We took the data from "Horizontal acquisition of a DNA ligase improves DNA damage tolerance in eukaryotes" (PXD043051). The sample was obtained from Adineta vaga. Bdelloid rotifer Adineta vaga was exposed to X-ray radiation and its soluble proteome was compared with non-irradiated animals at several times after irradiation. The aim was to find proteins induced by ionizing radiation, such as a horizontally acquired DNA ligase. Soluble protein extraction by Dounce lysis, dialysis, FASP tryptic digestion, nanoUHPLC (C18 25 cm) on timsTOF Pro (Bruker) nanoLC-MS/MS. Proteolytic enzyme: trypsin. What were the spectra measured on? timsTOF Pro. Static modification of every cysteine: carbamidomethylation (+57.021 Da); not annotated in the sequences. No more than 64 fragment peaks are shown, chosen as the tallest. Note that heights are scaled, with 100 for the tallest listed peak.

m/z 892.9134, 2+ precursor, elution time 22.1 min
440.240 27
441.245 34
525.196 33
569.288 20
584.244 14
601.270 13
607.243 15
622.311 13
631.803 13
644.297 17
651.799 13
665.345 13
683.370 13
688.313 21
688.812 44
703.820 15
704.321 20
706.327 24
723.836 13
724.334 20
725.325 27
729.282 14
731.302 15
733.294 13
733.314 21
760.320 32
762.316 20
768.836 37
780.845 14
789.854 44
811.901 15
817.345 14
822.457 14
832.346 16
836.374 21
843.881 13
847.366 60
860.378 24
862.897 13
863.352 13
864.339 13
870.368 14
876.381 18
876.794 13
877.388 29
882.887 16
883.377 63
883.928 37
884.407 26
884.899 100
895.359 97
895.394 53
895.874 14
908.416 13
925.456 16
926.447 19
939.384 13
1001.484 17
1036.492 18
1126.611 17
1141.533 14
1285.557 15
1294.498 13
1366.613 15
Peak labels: 440.240 y3 +QHR; 569.288 y4 +E; 925.456 y7 +NEL; 1141.533 y9 +SE; 836.374 y13^2; 644.297 b5; 860.378 b7 +SE; 665.345 y5-NH3; 908.416 y7-NH3; 1036.492 y8-H2O; 1366.613 y11-NH3; 883.928 precursor-H2O^2; 884.407 precursor-NH3^2
Peptide call: IHELESENELEQHR with a sodium ion in place of a proton (+21.982 Da); the site is not settled, outside chance
Precursor neutral mass: 1783.812 Da